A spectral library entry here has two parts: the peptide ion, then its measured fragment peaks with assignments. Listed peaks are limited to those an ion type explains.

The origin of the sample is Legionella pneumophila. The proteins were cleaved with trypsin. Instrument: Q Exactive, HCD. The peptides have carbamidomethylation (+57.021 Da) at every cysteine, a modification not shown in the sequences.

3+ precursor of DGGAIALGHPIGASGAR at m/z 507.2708
> 728.405: 100 <y8>
> 230.077: 61 <b3>
> 301.114: 37 <b4>
> 110.072: 20 <immonium H>
> 173.056: 18 <b2>
> 553.807: 18 <y12^2>
> 379.208: 15 <int. ALGH>
> 195.088: 15 <int. GH>
> 518.268: 12 <y6>
> 167.093: 11 <int. GH-28>
> 610.349: 10 <y13^2>
> 308.171: 9 <int. LGH>
> 273.119: 9 <a4>
> 157.134: 8 <int. AI-28>
> 922.485: 8 <y10>
> 145.061: 7 <a2>
> 518.289: 6 <y11^2>
> 631.352: 6 <y7>
> 185.128: 6 <int. AI>
> 433.235: 5 <y9^2>
> 865.464: 4 <y9>
> 461.746: 4 <y10^2>
> 175.119: 4 <y1>
> 283.103: 4 <b4-18>
> 364.706: 3 <y8^2>
> 424.230: 3 <y9-18^2>
> 212.066: 3 <b3-18>
> 414.198: 3 <b5>
Match probability: 99%